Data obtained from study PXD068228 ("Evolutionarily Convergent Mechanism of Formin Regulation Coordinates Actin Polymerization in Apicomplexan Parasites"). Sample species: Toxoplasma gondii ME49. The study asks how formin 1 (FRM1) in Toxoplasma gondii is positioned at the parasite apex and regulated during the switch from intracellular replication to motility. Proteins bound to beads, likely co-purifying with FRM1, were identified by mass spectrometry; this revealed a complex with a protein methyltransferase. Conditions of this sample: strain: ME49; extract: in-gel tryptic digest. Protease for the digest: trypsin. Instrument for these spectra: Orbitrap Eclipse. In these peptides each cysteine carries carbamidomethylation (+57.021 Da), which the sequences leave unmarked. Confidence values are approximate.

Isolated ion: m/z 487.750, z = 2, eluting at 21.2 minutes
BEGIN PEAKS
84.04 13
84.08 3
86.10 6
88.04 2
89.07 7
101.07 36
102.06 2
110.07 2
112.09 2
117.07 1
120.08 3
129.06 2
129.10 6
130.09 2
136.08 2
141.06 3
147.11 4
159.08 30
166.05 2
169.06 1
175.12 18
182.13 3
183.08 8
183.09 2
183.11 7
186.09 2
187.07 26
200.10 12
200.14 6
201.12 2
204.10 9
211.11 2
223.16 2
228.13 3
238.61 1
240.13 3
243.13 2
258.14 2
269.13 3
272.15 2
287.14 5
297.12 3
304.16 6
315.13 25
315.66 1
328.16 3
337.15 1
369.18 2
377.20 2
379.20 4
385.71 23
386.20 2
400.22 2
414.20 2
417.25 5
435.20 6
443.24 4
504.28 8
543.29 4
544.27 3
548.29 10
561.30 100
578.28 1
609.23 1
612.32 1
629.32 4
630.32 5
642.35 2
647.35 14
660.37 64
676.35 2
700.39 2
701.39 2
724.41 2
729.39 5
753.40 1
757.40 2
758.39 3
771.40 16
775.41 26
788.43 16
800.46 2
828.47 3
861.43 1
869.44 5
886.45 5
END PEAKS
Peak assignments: y1+ 175.12, y2+ 304.16, y3+ 417.25, y4+ 504.28, y5+ 561.30, y6+ 660.37, y7+ 788.43, b2+ 187.07, b3+ 315.13, b4+ 414.20, y3-NH3+ 400.22, y5-H2O+ 543.29, y5-NH3+ 544.27, y5-H2O++ 272.15, y6-H2O+ 642.35, y7-NH3+ 771.40, y7-H2O++ 385.71, y7-NH3++ 386.20, b2-H2O+ 169.06, b3-H2O+ 297.12, a1+ 88.04, a2+ 159.08, a3+ 287.14, int(SL-H2O) 183.11, int(QV-CO) 200.14, int(SL) 201.12, int(QV) 228.13, int(GSL-H2O) 240.13, int(LE) 243.13, int(GSL) 258.14, imm E-H2O 84.04, imm L/I 86.10, imm Q 101.07, imm E 102.06, imm R-NH3 112.09
Best hit: DAQVGSLER
Match probability: 99%
Mods: none; Chemical formula: C39H67N13O16; Calculated monoisotopic mass: 973.4829 Da; Explained intensity: 69%; Bond coverage: 7 of 8; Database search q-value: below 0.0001; Protein: Transmembrane protein (TGME49_312150, A0A125YW17); Position in protein: 193-201; Precursor neutral mass: 973.485 Da; Stretches of unproven order: D1-A2
Likely co-fragmented peptide: AQQVLMER, 2+, precursor 487.76. Ions: b2+ 200.10, b3+ 328.16, y3+ 435.20, y4+ 548.29, y5+ 647.35, y6+ 775.41